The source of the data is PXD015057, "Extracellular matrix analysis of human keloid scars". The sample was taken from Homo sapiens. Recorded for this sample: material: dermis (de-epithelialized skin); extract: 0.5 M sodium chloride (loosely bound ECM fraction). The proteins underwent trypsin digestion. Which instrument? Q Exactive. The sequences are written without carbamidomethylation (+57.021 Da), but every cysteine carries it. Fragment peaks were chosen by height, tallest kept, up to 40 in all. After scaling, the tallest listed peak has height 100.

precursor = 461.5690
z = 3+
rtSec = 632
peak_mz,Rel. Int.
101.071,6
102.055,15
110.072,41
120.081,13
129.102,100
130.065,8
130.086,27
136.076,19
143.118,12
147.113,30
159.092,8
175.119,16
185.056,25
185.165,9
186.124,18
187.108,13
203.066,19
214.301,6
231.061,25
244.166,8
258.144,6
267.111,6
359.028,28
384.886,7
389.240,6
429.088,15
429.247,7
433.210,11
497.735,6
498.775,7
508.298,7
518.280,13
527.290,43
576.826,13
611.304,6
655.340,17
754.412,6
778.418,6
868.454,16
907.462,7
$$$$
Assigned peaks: {"imm E": 102.055, "imm H": 110.072, "y1-H2O": 129.102, "y1-NH3": 130.086, "y1": 147.113, "internal GK": 186.124, "a2": 203.066, "b2": 231.061, "y2-H2O": 258.144, "internal HE": 267.111, "y10^3": 384.886, "y3": 389.240, "b8^2": 433.210, "b9^2": 497.735, "y8^2": 498.775, "y4": 518.280, "y9^2": 527.290, "y10^2": 576.826, "y5": 655.340, "y6": 754.412, "y7": 868.454}
Best match: DDVGKNVHELEK 99%
Calculated mass: 1381.6838 Da
Mass error: +1.0 ppm
Explained intensity: 66%
Bond coverage: 9 of 11
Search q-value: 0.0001
Measured neutral mass: 1381.685 Da